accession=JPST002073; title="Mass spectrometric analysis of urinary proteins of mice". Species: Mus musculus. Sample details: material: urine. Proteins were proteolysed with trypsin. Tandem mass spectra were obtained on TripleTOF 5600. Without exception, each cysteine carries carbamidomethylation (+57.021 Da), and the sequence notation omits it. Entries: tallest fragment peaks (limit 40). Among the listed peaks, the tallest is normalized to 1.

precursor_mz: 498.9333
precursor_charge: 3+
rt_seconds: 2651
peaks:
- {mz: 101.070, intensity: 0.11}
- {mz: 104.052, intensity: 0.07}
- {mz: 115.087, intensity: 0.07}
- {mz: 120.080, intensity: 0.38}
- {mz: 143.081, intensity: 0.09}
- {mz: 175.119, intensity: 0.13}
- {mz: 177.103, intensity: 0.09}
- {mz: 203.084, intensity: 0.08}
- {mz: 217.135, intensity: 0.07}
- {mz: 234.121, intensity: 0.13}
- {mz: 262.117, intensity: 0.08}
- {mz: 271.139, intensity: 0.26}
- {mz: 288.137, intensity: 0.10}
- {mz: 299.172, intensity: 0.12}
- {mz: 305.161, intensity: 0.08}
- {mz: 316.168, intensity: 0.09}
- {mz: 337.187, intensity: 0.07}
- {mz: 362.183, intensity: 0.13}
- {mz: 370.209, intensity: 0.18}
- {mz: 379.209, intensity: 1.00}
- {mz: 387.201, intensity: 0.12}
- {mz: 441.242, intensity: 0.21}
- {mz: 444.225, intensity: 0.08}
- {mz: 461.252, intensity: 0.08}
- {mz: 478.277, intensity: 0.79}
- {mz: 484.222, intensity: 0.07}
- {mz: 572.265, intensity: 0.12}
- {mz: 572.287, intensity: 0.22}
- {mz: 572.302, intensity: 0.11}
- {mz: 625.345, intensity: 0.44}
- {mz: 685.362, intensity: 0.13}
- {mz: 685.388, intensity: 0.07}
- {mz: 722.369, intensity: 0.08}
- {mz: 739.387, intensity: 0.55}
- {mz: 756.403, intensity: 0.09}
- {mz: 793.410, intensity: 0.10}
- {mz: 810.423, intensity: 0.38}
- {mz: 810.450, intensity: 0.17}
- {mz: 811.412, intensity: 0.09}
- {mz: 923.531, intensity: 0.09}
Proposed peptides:
#1 AAQVAMIANFVGFR, probability 99%
Modifications: none | Calculated mass: 1493.7813 Da | Bond coverage: 11 of 13 | From protein: Angiotensinogen (Agt, P11859) | Protein positions: 94-107
Peak labels:
175.119  y1
379.209  y3
478.277  y4
625.345  y5
739.387  y6
810.423  y7
143.081  b2
271.139  b3
370.209  b4
441.242  b5
572.287  b6
685.362  b7
756.403  b8
305.161  y2-17
362.183  y3-17
461.252  y4-17
722.369  y6-17
793.410  y7-17
115.087  a2
203.084  AM internal
234.121  NF-28 internal
262.117  NF internal
299.172  AQV internal
316.168  AMI internal
101.070  imm Q
104.052  imm M
120.080  imm F